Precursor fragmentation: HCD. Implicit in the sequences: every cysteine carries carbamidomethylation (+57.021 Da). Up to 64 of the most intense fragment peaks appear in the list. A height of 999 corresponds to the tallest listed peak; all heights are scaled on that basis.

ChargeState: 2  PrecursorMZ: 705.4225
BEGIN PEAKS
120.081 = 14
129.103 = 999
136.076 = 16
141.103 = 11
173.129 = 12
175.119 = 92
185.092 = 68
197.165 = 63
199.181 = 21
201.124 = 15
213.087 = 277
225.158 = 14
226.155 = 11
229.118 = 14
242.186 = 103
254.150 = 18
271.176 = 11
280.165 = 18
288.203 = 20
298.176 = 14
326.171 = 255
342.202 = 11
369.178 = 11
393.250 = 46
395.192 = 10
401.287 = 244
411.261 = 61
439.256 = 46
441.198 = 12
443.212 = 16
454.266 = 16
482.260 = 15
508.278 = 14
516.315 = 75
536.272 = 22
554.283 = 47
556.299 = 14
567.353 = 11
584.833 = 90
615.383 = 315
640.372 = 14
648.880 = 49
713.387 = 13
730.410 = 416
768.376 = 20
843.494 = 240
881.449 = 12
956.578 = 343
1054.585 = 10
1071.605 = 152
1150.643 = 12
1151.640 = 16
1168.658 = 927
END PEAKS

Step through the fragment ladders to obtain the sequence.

With a charge of 2+, the precursor at m/z 705.4225 amounts to 1408.830 Da as a neutral molecule.

Beginning at water plus a proton (19.018), read the y ions from the C-terminus:
y1 175.119: +156.101 = R
y2 288.203: +113.084 = L/I
y3 401.287: +113.084 = L/I
y4 516.315: +115.028 = D
y5 615.383: +99.068 = V
y6 730.410: +115.027 = D
y7 843.494: +113.084 = L/I
y8 956.578: +113.084 = L/I
y9 1071.605: +115.027 = D
y10 1168.658: +97.053 = P
MH+ minus the last y ion: 241.18 = a gap consistent with K + L/I

b series, read from the N-terminus, beginning at a proton (1.007):
b2 242.186: +241.179 = a gap consistent with K + L/I
b4 454.266: +212.080 = a gap consistent with D + P
b5 567.353: +113.087 = L/I

Putting the steps together: {241.179}PDLLDVDLLR. This is not a full sequence. Each L may be isoleucine.

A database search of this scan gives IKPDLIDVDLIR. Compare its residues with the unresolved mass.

Gap 241.179 -> IK (241.179)
Whole peptide: calculated 1408.829 Da, measured 1408.830.

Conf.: 99%
Matched peaks: 175.12 [y1] | 185.09 [int(PD-CO)] | 201.12 [int(DL-CO)] | 213.09 [int(PD)] | 225.16 [b2-NH3] | 226.16 [int(KP)] | 229.12 [int(DL)] | 242.19 [b2] | 271.18 [y2-NH3] | 288.20 [y2] | 326.17 [int(PDL)] | 342.20 [int(DLI)] | 401.29 [y3] | 439.26 [b8-NH3++] | 443.21 [int(IDVD)] | 454.27 [b4] | 516.32 [y4] | 554.28 [int(PDLID)] | 567.35 [b5] | 584.83 [y10++] | 615.38 [y5] | 640.37 [y11-NH3++] | 648.88 [y11++] | 713.39 [y6-NH3] | 730.41 [y6] | 843.49 [y7] | 956.58 [y8] | 1054.59 [y9-NH3] | 1071.61 [y9] | 1150.64 [y10-H2O] | 1151.64 [y10-NH3] | 1168.66 [y10]